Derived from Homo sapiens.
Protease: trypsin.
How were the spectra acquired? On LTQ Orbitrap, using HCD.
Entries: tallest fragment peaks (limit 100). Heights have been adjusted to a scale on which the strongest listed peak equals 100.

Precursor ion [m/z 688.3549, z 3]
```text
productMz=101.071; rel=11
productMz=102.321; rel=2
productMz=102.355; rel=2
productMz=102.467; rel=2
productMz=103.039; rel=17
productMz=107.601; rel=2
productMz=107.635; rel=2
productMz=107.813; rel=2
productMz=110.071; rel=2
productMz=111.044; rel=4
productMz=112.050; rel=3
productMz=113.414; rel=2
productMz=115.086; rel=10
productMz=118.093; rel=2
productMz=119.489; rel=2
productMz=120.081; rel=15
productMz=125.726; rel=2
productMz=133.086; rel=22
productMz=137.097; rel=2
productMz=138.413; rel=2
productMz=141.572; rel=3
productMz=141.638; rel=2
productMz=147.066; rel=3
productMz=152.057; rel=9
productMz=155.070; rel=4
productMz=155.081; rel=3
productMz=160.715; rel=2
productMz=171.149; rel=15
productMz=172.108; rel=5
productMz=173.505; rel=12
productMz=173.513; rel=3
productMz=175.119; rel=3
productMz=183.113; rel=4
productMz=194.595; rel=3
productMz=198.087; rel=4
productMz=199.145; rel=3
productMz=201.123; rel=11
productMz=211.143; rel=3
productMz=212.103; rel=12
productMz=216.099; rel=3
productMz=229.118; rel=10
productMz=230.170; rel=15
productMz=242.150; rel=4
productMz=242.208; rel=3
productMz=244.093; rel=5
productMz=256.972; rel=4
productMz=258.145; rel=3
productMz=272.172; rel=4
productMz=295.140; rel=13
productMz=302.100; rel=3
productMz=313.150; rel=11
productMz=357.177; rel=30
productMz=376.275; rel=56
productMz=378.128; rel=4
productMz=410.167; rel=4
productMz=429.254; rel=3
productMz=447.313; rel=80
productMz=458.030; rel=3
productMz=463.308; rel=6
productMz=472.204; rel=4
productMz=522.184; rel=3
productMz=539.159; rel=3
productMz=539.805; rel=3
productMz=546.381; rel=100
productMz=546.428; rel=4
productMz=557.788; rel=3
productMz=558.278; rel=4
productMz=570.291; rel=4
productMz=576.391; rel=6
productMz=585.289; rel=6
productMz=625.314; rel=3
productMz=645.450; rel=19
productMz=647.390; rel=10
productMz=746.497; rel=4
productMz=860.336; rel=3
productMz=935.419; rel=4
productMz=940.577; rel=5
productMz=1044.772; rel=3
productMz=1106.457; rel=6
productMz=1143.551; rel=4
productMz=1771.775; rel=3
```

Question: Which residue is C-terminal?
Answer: K = lysine.

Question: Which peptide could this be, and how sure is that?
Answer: {"LDQLDGSFDDPNTVVAK[+229.1629]": "99%"}

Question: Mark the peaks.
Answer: [(101.07, "imm Q"), (120.08, "imm F"), (171.15, "int(VV-CO)"), (198.09, "int(NT-H2O)"), (199.15, "int(VV)"), (201.12, "a2"), (212.10, "int(PN)"), (216.10, "int(NT)"), (229.12, "b2"), (230.17, "tag ion"), (242.15, "int(QL)"), (244.09, "int(DQ)"), (295.14, "int(PNT-H2O)"), (313.15, "int(PNT)"), (357.18, "b3"), (376.28, "y1"), (378.13, "int(FDD)"), (447.31, "y2"), (472.20, "int(DQLD)"), (546.38, "y3"), (585.29, "b5"), (645.45, "y4"), (746.50, "y5"), (1106.46, "b10")]